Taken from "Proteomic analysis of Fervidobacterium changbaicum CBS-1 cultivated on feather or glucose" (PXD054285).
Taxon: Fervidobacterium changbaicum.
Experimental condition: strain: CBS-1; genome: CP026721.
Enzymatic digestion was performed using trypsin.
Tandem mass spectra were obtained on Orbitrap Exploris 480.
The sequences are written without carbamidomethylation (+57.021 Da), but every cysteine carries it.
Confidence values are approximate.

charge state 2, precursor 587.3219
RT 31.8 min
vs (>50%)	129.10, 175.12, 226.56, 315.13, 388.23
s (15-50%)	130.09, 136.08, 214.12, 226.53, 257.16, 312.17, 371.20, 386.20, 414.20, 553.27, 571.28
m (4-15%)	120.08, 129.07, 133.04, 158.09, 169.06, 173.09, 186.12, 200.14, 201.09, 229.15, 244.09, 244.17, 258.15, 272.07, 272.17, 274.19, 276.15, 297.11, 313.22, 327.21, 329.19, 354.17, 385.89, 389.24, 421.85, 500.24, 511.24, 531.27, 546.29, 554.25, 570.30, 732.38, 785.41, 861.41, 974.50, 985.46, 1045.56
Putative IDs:
1. KAIEDEVLEK (0.90)
Modified residues: none | Elemental formula: C51H88N12O19 | Monoisotopic mass: 1172.6289 Da | Mass error: +0.3 ppm | Share of listed intensity explained: 17% | Bonds covered: 6 of 9 | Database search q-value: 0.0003 | Taxon: Fervidobacterium changbaicum | Precursor neutral mass: 1172.629 Da | Residues the ladder does not order: D5-V7, E9-K10
Peaks accounted for: 129.10 y1-H2O | 130.09 y1-NH3 | 200.14 b2 | 258.15 y2-H2O | 276.15 y2 | 313.22 b3 | 389.24 y3 | 732.38 y6 | 785.41 b7 | 861.41 y7 | 974.50 y8 | 1045.56 y9